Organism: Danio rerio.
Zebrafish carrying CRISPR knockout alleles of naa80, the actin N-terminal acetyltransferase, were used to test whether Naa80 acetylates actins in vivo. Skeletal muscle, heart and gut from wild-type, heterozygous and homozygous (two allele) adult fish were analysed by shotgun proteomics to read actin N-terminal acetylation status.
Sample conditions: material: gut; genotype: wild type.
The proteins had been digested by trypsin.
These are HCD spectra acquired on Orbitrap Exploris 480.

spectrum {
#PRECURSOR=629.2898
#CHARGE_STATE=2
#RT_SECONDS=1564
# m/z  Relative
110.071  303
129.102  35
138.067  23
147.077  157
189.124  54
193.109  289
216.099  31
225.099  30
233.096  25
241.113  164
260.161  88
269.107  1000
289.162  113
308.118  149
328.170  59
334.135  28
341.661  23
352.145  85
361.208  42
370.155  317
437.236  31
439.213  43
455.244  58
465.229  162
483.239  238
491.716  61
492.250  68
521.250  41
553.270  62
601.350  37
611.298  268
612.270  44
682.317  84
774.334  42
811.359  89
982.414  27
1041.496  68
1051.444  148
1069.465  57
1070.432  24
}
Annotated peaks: 189.12 is y2 +VA | 225.10 is b2 +HS | 553.27 is b5 +LSQ | 682.32 is b6 +E | 341.66 is b6++ | 811.36 is b7 +E | 982.41 is b9 +NG | 491.72 is b9++ | 1069.47 is b10 +S | 1051.44 is b10-H2O | 110.07 is immonium H
Leading candidate: HSLSQEENGSVA
How sure: confident, 99%
Theoretical neutral mass: 1256.5633 Da
Precursor error: +1.4 ppm
Cleavages seen: 6 of 11
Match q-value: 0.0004
Species: Danio rerio
Neutral mass: 1256.565 Da